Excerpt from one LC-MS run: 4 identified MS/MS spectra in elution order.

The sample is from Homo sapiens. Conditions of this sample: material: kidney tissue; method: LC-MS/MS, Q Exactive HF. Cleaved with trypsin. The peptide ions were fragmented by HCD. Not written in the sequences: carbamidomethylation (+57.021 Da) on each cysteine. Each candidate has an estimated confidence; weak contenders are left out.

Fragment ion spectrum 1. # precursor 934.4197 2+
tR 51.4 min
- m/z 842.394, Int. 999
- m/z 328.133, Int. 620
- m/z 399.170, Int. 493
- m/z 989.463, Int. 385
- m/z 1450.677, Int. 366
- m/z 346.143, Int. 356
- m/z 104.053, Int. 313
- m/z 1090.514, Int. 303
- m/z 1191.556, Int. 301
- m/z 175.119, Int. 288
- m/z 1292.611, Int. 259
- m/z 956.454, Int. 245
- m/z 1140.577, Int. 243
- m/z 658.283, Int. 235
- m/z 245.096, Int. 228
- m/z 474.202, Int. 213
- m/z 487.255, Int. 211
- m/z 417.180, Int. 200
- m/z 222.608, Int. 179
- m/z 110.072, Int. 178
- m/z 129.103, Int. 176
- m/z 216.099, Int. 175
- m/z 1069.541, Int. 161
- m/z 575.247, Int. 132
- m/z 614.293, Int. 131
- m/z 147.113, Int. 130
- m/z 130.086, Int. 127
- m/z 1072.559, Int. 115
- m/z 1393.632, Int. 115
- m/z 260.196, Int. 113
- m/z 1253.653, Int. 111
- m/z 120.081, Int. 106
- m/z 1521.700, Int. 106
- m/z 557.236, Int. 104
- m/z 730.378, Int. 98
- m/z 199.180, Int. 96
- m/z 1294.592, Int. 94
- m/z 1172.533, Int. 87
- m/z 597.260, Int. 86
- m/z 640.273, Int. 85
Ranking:
* (carb)-AMTAGTTTTFPMSNHTR - 0.90
Cleavages seen: 10 of 16; Protein match: Serine/threonine-protein kinase 38-like (STK38L, Q9Y2H1); Neutral mass: 1866.825 Da
Interpreted peaks: 104.053 [imm M], 110.072 [imm H], 120.081 [imm F], 175.119 [y1], 614.293 [y5], 842.394 [y7], 989.463 [y8], 1090.514 [y9], 1191.556 [y10], 1292.611 [y11], 1393.632 [y12], 1450.677 [y13], 1521.700 [y14]

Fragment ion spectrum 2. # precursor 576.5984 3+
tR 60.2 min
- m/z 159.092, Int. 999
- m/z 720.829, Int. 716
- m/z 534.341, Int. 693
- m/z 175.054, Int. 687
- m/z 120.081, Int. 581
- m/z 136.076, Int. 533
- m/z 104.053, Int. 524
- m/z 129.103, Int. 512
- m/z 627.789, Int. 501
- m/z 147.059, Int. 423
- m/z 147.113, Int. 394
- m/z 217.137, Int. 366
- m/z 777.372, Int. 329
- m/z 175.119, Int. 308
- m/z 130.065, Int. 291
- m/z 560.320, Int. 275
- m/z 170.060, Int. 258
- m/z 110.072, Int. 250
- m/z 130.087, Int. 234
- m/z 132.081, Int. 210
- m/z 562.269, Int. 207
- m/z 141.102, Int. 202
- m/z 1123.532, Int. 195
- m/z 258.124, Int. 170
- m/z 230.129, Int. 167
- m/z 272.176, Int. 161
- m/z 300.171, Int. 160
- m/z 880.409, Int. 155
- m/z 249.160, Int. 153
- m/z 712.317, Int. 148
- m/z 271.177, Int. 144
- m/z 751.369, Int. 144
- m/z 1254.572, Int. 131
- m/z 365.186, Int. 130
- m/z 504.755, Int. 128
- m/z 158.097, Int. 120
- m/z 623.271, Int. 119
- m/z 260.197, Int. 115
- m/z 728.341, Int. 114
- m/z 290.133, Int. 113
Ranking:
* (carb)-MLWMDKEKEESMK - 0.99
Cleavages seen: 10 of 12; Neutral mass: 1726.773 Da
Interpreted peaks: 104.053 [imm M], 129.103 [y1-H2O], 130.087 [y1-NH3], 147.059 [a1], 147.113 [y1], 159.092 [imm W], 175.054 [b1], 272.176 [internal LW-CO], 300.171 [internal LW], 365.186 [y3], 504.755 [y8^2+], 562.269 [y9^2+], 623.271 [y5], 627.789 [y10^2+], 712.317 [y11-NH3^2+], 720.829 [y11^2+], 751.369 [y6], 777.372 [y12^2+], 880.409 [y7], 1123.532 [y9], 1254.572 [y10]

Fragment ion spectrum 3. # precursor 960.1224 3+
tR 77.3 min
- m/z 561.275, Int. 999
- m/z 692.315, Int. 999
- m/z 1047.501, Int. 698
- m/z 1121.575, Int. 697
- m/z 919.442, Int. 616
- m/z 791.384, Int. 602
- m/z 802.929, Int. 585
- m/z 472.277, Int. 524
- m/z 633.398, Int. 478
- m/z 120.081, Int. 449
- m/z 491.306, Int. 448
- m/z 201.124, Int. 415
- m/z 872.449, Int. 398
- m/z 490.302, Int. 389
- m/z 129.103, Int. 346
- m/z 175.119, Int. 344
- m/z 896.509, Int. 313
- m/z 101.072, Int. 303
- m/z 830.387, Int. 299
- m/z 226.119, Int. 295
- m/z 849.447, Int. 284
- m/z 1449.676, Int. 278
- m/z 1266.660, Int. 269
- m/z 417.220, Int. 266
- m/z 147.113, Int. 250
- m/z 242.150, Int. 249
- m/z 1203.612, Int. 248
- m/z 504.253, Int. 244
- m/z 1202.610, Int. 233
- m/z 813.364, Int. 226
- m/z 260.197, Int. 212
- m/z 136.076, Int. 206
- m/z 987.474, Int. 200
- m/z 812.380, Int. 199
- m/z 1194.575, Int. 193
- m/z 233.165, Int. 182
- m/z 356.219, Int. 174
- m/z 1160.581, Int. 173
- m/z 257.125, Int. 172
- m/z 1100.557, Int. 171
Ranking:
* ATANTEEIIEGNSVDSSIQQVMGSGGQR - 0.90
Cleavages seen: 11 of 27; Protein match: GA-binding protein subunit beta-2 (GABPB2, Q8TAK5); Neutral mass: 2877.345 Da
Interpreted peaks: 101.072 [imm Q], 175.119 [y1], 201.124 [internal SI], 226.119 [b3-H2O], 242.150 [internal IQ], 257.125 [internal QQ], 356.219 [internal EII], 417.220 [y4], 504.253 [y5], 561.275 [y6], 692.315 [y7], 791.384 [y8], 812.380 [b8-H2O], 813.364 [b8-NH3], 830.387 [b8], 919.442 [y9], 1047.501 [y10], 1160.581 [y11], 1449.676 [y14]

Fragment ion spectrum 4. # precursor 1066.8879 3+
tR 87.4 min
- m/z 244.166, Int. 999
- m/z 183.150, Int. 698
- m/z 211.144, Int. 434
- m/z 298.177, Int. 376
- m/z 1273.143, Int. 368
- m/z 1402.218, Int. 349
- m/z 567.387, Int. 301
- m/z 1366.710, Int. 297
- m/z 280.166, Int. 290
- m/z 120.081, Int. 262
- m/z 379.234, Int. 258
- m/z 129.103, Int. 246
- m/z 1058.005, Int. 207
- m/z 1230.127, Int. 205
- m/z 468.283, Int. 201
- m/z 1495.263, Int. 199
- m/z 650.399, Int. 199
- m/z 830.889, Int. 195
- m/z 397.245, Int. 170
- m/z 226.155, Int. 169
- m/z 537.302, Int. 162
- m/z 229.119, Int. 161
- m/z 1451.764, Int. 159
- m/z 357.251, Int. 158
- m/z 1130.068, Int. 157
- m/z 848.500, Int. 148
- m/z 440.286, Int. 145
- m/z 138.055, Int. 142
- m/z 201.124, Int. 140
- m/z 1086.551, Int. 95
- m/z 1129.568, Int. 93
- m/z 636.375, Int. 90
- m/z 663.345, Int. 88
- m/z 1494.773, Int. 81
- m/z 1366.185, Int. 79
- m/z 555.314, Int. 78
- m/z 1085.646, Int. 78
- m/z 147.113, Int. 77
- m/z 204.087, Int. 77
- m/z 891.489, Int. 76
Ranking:
* PLSVASVSSLSSDSTPSRPGSDGFALEPLLPK - 0.90
Cleavages seen: 12 of 31; Protein match: Dedicator of cytokinesis protein 1 (DOCK1, Q14185); Neutral mass: 3197.642 Da
Interpreted peaks: 120.081 [imm F], 129.103 [y1-H2O], 147.113 [y1], 183.150 [a2], 201.124 [internal LS], 211.144 [b2], 226.155 [y2-H2O], 244.166 [y2], 280.166 [b3-H2O], 298.177 [b3], 357.251 [y3], 379.234 [b4-H2O], 397.245 [b4], 440.286 [a5], 468.283 [b5], 537.302 [b6-H2O], 555.314 [b6], 567.387 [y5], 636.375 [b7-H2O], 1058.005 [b22^2+], 1129.568 [y22^2+], 1130.068 [y22^2+ 13C], 1273.143 [y25^2+], 1366.185 [y27^2+], 1494.773 [y30^2+], 1495.263 [y30^2+ 13C]